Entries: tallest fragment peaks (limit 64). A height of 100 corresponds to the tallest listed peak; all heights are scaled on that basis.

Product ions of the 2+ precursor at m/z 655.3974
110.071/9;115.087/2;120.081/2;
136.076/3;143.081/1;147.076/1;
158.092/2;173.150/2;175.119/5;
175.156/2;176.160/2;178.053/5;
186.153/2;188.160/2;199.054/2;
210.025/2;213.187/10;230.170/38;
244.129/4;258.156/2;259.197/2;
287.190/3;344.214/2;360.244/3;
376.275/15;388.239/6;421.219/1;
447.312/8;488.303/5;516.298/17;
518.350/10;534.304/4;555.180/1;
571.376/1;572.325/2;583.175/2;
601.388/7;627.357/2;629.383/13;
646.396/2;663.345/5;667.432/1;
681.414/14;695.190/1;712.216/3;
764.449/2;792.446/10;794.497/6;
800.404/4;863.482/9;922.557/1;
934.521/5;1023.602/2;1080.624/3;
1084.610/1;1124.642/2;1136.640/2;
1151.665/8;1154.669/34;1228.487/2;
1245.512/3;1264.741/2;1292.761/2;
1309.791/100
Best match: [+229.1629]-GTQIYAAK[+229.1629] (99%)
Molecular formula: C54[13C]8H102N12[15N]2O16
Precursor mass error: -0.4 ppm
Backbone bonds with an ion: 7 of 7
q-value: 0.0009
From protein: Activating signal cointegrator 1 complex subunit 3 (ASCC3, Q8N3C0)
Order taken from the database: none
Fragment matches:
376.275 → y1
447.312 → y2
518.350 → y3
681.414 → y4
794.497 → y5
922.557 → y6
1023.602 → y7
287.190 → b1
388.239 → b2
516.298 → b3
629.383 → b4
792.446 → b5
863.482 → b6
934.521 → b7
259.197 → a1
360.244 → a2
488.303 → a3
601.388 → a4
764.449 → a5
646.396 → p-H2O^2
1309.791 → p
136.076 → Imm-Y
230.170 → tag ion

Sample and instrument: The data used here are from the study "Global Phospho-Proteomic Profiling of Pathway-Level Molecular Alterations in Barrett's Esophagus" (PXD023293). The specimen is from Homo sapiens. Recorded for this sample: material: esophageal biopsy; multiplexed: Barrett's esophagus, paired adjacent normal and non-Barrett's control biopsies. Digestion protease: trypsin. MS used: Q Exactive HF-X. The software merged each recognised isotope cluster into one peak at charge 1.